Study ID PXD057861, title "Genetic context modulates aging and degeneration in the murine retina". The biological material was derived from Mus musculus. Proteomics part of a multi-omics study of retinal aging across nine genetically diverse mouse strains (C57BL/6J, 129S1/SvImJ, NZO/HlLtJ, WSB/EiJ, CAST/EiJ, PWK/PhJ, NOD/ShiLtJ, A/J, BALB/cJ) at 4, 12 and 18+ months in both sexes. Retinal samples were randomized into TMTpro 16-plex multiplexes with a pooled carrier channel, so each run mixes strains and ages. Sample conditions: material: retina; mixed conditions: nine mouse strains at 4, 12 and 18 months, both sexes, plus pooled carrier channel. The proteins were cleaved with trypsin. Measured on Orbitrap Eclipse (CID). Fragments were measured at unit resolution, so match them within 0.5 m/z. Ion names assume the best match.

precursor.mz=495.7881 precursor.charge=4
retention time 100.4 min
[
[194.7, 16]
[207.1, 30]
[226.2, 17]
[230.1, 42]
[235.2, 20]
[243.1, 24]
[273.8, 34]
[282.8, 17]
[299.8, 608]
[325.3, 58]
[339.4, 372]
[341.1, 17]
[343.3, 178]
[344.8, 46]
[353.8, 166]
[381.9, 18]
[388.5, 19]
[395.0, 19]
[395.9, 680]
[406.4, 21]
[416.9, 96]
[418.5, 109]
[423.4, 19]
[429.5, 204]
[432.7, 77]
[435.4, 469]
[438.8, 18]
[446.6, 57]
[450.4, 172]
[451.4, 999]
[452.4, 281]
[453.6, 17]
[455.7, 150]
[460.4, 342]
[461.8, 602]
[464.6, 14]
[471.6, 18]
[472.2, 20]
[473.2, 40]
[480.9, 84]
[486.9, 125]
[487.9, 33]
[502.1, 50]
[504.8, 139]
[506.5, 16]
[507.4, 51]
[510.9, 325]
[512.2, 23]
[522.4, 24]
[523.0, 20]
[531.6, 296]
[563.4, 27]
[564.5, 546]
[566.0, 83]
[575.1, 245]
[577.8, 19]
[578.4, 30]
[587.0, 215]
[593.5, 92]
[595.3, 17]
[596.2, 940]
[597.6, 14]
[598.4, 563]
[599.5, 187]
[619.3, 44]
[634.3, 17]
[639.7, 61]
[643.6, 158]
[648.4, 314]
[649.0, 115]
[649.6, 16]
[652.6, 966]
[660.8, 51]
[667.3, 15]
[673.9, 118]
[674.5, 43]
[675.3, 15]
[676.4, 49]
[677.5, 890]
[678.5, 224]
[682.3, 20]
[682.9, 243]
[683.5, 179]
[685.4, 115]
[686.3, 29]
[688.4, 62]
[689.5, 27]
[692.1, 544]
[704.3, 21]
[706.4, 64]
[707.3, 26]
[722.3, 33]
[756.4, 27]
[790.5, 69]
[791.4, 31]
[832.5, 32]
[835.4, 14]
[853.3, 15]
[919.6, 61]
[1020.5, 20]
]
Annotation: y2²⁺ at 299.8, y3²⁺ at 343.3, b1 at 406.4, y4²⁺ at 416.9, y1 at 451.4, y1 iso1 at 452.4, b6²⁺ at 460.4, y5²⁺ at 480.9, b2 at 507.4, b7²⁺ at 510.9, y6²⁺ at 531.6, b3 at 564.5, b8-H2O²⁺ at 566.0, b8²⁺ at 575.1, y7-H2O²⁺ at 587.0, y7²⁺ at 596.2, y2 at 598.4, y2 iso1 at 599.5, y8-H2O²⁺ at 643.6, b9²⁺ at 648.4, y8²⁺ at 652.6, b4 at 677.5, b4 iso1 at 678.5, b10-H2O²⁺ at 682.9, y3 at 685.4, y3 iso1 at 686.3, b10²⁺ at 692.1, b5 at 790.5, b5 iso1 at 791.4, y4 at 832.5, b6 at 919.6
ID: [+304.2071]-TTGIIETQFSFK[+304.2071]
Probability correct: 99%
Not ruled out: none found
Mods: a TMTpro tag on the N-terminus and a TMTpro tag on K12; Monoisotopic mass: 1979.1225 Da; Intensity explained: 65%; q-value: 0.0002; Neutral mass: 1979.123 Da; Residues whose order the peaks leave open: none